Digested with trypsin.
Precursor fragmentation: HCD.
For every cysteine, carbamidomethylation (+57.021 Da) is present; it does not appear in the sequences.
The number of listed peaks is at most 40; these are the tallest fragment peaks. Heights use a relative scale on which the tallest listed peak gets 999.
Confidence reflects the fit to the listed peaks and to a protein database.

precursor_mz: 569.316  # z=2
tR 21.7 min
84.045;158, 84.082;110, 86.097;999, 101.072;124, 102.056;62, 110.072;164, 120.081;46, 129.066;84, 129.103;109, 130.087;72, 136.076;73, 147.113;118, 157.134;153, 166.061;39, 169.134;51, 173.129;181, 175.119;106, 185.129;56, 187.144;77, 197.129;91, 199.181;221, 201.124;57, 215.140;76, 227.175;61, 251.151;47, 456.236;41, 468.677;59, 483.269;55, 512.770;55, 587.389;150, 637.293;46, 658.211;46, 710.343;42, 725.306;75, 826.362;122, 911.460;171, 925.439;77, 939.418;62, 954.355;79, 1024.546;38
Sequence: ILGELEHAQK (fairly high)
Elemental formula: C50H84N14O16; Explained intensity: 57%; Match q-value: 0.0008; Measured neutral mass: 1136.617 Da; Order taken from the database: G3-E6, H7-Q9
Ion assignments: 147.113 -> y1+ | 483.269 -> y4+ | 911.460 -> y8+ | 456.236 -> y8++ | 1024.546 -> y9+ | 512.770 -> y9++ | 227.175 -> b2+ | 129.103 -> y1-H2O+ | 130.087 -> y1-NH3+ | 199.181 -> a2+ | 84.045 -> imm E-H2O | 84.082 -> imm K-NH3 | 86.097 -> imm L/I | 101.072 -> imm Q | 102.056 -> imm E | 110.072 -> imm H